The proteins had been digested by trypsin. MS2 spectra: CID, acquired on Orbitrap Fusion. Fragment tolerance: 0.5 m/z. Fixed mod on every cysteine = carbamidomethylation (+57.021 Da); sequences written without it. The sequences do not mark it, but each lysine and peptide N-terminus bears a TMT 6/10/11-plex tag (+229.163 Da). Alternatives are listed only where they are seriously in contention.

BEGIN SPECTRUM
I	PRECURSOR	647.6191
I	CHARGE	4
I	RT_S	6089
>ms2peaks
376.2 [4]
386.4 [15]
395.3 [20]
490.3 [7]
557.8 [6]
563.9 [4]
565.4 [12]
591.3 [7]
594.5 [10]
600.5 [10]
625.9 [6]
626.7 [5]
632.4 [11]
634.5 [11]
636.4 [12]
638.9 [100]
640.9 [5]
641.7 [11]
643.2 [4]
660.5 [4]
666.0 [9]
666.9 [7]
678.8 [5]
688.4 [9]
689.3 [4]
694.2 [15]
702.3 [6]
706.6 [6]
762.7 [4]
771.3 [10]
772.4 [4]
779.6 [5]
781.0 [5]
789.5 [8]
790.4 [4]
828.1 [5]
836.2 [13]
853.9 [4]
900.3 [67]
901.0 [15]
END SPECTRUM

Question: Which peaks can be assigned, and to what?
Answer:
- b13²⁺, 900.3
- y5²⁺, 395.3
- b12²⁺, 836.2
- y5, 789.5
- y3, 591.3
- y2, 490.3
- b4-NH3, 702.3
- b11²⁺, 779.6
- y12²⁺, 828.1
- y1, 376.2
- y5 M+1, 790.4

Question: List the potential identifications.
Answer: TQLFLTNQRPEIQPTTNK
Confidence in the match: almost certain